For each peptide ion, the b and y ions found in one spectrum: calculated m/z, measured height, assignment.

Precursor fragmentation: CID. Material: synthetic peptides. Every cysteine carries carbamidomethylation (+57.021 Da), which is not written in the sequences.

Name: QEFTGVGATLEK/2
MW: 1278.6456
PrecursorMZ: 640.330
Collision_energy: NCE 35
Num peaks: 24
258.108 59 b2
276.155 26 y2
359.211 21 y7^2+
389.239 45 y3
405.177 41 b3
438.245 24 y9^2+
490.287 148 y4
506.225 39 b4
511.779 70 y10^2+
561.324 46 y5
563.246 14 b5
576.301 26 y11^2+
618.346 999 y6
662.314 33 b6
717.414 103 y7
719.336 11 b7
774.436 277 y8
790.373 10 b8
875.483 154 y9
891.421 5 b9
1004.505 9 b10
1022.552 206 y10
1133.547 23 b11
1151.594 8 y11

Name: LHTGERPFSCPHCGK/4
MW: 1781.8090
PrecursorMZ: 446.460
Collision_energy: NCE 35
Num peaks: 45
147.113 15 y1
200.097 3 y5^3+
204.134 13 y2
205.113 66 b4^2+
232.126 2 b6^3+
251.116 999 y4^2+
251.150 999 b2
253.441 10 y6^3+
264.477 6 b7^3+
269.635 6 b5^2+
282.451 28 y7^3+
299.642 198 y5^2+
313.500 4 b8^3+
331.474 7 y8^3+
342.510 12 b9^3+
347.685 61 b6^2+
352.198 78 b3
363.825 204 y9^3+
364.165 204 y3
379.657 50 y6^2+
395.854 13 b10^3+
409.219 25 b4
415.859 218 y10^3+
423.173 38 y7^2+
428.205 61 b11^3+
458.873 216 y11^3+
469.746 20 b8^2+
473.891 46 b12^3+
477.880 501 y12^3+
501.224 100 y4
527.235 16 b13^3+
538.262 25 b5
545.234 187 y9^2+
546.242 565 b14^3+
593.277 70 b10^2+
598.277 284 y5
641.803 5 b11^2+
694.363 39 b6
716.316 126 y12^2+
758.307 24 y6
790.348 5 b13^2+
835.370 6 y14^2+
845.339 28 y7
938.484 8 b8
992.408 3 y8

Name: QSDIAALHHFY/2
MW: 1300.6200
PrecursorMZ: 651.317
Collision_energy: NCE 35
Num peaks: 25
182.081 5 y1
216.098 58 b2
329.150 398 y2
331.125 87 b3
394.198 32 y6^2+
444.209 62 b4
466.208 289 y3
486.259 213 y8^2+
487.246 112 b9^2+
515.246 94 b5
543.772 187 y9^2+
560.780 999 b10^2+
586.283 104 b6
587.288 110 y10^2+
603.267 401 y4
699.367 55 b7
716.352 254 y5
787.389 367 y6
836.426 83 b8
858.426 385 y7
971.510 167 y8
973.485 127 b9
1086.537 97 y9
1120.553 206 b10
1173.569 20 y10

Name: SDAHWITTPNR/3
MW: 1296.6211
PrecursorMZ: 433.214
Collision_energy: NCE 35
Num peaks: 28
145.085 2 y2^2+
175.119 37 y1
193.611 188 y3^2+
203.066 93 b2
206.085 3 b4^2+
244.135 117 y4^2+
274.103 4 b3
289.162 29 y2
294.659 61 y5^2+
299.124 12 b5^2+
351.201 12 y6^2+
355.666 170 b6^2+
386.215 999 y3
406.190 262 b7^2+
411.162 44 b4
444.240 4 y7^2+
456.714 206 b8^2+
487.262 355 y4
512.770 22 y8^2+
548.288 319 y9^2+
588.310 361 y5
597.242 34 b5
605.802 26 y10^2+
701.394 5 y6
710.326 107 b6
811.373 66 b7
887.473 3 y7
912.421 58 b8

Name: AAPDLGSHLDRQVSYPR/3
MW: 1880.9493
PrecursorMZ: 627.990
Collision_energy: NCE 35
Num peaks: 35
175.119 1 y1
240.134 3 b3
272.172 6 y2
311.171 4 y5^2+
355.161 8 b4
435.235 8 y3
453.251 66 y7^2+
468.245 29 b5
489.238 3 b10^2+
510.765 37 y8^2+
522.267 52 y4
525.267 13 b6
567.289 35 b11^2+
567.307 35 y9^2+
612.299 13 b7
621.336 40 y5
631.318 4 b12^2+
635.836 30 y10^2+
679.352 62 y11^2+
680.852 50 b13^2+
707.863 297 y12^2+
724.368 17 b14^2+
749.358 20 b8
749.394 20 y6
764.405 180 y13^2+
805.900 8 b15^2+
821.918 120 y14^2+
854.426 4 b16^2+
862.442 17 b9
870.445 999 y15^2+
905.495 8 y7
977.469 17 b10
1020.522 1 y8
1133.570 1 b11
1133.606 1 y9

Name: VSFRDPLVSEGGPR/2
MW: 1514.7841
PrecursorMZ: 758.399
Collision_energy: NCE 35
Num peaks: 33
272.172 11 y2
329.193 9 y3
334.176 4 b3
351.182 4 y7^2+
386.215 193 y4
408.224 6 b7^2+
456.251 17 y9^2+
490.277 74 b4
501.274 3 b9^2+
515.257 20 y5
591.815 34 y11^2+
594.306 3 b11^2+
602.289 106 y6
605.304 649 b5
622.817 7 b12^2+
665.349 46 y12^2+
671.344 6 b13^2+
701.358 103 y7
702.357 26 b6
708.865 17 y13^2+
814.442 31 y8
815.441 42 b7
911.495 999 y9
914.509 108 b8
1001.541 32 b9
1026.521 141 y10
1130.584 208 b10
1182.623 3 y11
1187.605 34 b11
1244.627 51 b12
1329.691 1 y12
1341.680 18 b13
1416.723 1 y13

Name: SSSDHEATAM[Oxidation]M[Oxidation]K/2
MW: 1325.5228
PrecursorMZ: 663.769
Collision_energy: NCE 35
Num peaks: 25
294.148 152 y2
322.120 64 b6^2+
377.130 286 b4
441.184 429 y3
443.680 112 b9^2+
475.707 923 y8^2+
512.221 445 y4
514.189 673 b5
517.198 90 b10^2+
533.221 342 y9^2+
576.737 508 y10^2+
590.716 376 b11^2+
613.268 969 y5
620.253 879 y11^2+
643.232 999 b6
684.305 826 y6
714.269 558 b7
813.348 539 y7
815.317 503 b8
886.354 458 b9
950.407 211 y8
1033.389 465 b10
1065.434 14 y9
1152.466 79 y10
1180.425 125 b11

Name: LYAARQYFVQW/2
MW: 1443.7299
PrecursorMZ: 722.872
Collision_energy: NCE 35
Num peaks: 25
205.097 11 y1
277.155 36 b2
288.169 1 b5^2+
333.156 239 y2
348.192 20 b3
352.198 1 b6^2+
419.229 15 b4
432.224 92 y3
507.264 68 b8^2+
556.798 257 b9^2+
575.330 69 b5
579.293 118 y4
620.827 999 b10^2+
666.330 27 y10^2+
703.389 79 b6
742.356 28 y5
866.452 285 b7
870.414 25 y6
1013.520 391 b8
1026.516 31 y7
1097.553 26 y8
1112.589 722 b9
1168.590 56 y9
1240.647 154 b10
1331.653 1 y10

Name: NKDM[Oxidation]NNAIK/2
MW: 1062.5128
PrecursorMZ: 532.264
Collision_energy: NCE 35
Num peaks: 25
147.113 1 y1
223.142 38 y4^2+
243.145 167 b2
253.107 8 b4^2+
260.197 75 y2
280.164 11 y5^2+
310.129 7 b5^2+
331.234 61 y3
353.681 21 y6^2+
358.172 159 b3
367.150 25 b6^2+
402.669 112 b7^2+
411.195 34 y7^2+
445.277 85 y4
459.211 30 b8^2+
475.242 382 y8^2+
505.208 119 b4
559.320 73 y5
619.250 40 b5
706.355 318 y6
733.293 40 b6
804.331 268 b7
821.382 999 y7
917.415 368 b8
949.477 8 y8

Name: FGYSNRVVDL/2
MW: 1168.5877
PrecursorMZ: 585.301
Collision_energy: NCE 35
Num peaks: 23
205.097 25 b2
247.129 304 y2
301.187 3 y5^2+
346.197 66 y3
358.208 5 y6^2+
363.172 10 b6^2+
368.160 37 b3
412.706 111 b7^2+
445.266 32 y4
455.193 22 b4
462.240 184 b8^2+
483.256 92 y8^2+
519.754 999 b9^2+
569.235 10 b5
601.367 30 y5
715.410 62 y6
725.337 83 b6
802.442 186 y7
824.405 251 b7
923.473 701 b8
965.505 55 y8
1022.527 39 y9
1038.500 49 b9

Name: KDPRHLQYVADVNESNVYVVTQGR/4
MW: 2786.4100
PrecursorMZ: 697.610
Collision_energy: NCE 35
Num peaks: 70
212.119 1 b5^3+
231.127 8 y4^2+
232.140 61 y2
244.129 24 b2
249.145 6 b4^2+
249.814 1 b6^3+
280.661 13 y5^2+
292.500 4 b7^3+
330.195 20 y6^2+
341.182 9 b3
346.854 1 b8^3+
360.199 95 y3
374.217 8 b6^2+
411.727 82 y7^2+
438.246 4 b7^2+
461.247 283 y4
461.261 283 y8^2+
474.921 8 b12^3+
497.283 8 b4
512.935 58 b13^3+
518.283 19 y9^2+
519.778 7 b8^2+
555.950 71 b14^3+
560.315 346 y5
561.799 36 y10^2+
569.312 23 b9^2+
584.960 47 b15^3+
622.975 199 b16^3+
626.320 58 y11^2+
634.342 38 b5
655.997 999 b17^3+
659.383 298 y6
662.344 75 b11^2+
683.341 90 y12^2+
710.352 230 b18^3+
711.878 58 b12^2+
743.375 640 b19^3+
747.426 29 b6
764.385 51 y20^3+
768.900 47 b13^2+
776.397 612 b20^3+
790.389 21 y14^2+
810.080 270 b21^3+
816.419 35 y21^3+
822.447 502 y7
833.421 78 b14^2+
848.770 47 y22^3+
852.766 373 b22^3+
871.773 73 b23^3+
875.442 12 y16^2+
875.485 12 b7
876.937 90 b15^2+
921.515 55 y8
933.958 329 b16^2+
983.492 357 b17^2+
1021.003 8 y18^2+
1035.558 23 y9
1038.548 8 b8
1065.024 110 b18^2+
1077.545 2 y19^2+
1114.558 94 b19^2+
1122.590 10 y10
1137.616 3 b9
1224.125 2 y21^2+
1251.633 2 y11
1272.651 1 y22^2+
1278.646 1 b22^2+
1323.680 1 b11
1330.165 1 y23^2+
1365.676 1 y12

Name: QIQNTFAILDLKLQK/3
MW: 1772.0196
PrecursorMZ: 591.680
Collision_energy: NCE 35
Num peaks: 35
194.631 1 y3^2+
242.150 46 b2
258.679 17 y4^2+
275.171 28 y2
315.221 92 y5^2+
370.208 13 b3
372.734 42 y6^2+
388.255 123 y3
429.276 205 y7^2+
484.251 12 b4
485.818 167 y8^2+
516.350 77 y4
521.337 167 y9^2+
594.871 27 y10^2+
629.434 90 y5
645.395 265 y11^2+
693.393 328 b12^2+
702.417 999 y12^2+
732.367 19 b6
744.461 299 y6
749.935 61 b13^2+
766.446 800 y13^2+
803.405 13 b7
813.964 166 b14^2+
822.988 45 y14^2+
857.545 242 y7
916.489 7 b8
970.630 57 y8
1029.573 1 b9
1041.667 41 y9
1144.600 5 b10
1188.735 2 y10
1257.684 5 b11
1385.779 2 b12
1403.826 1 y12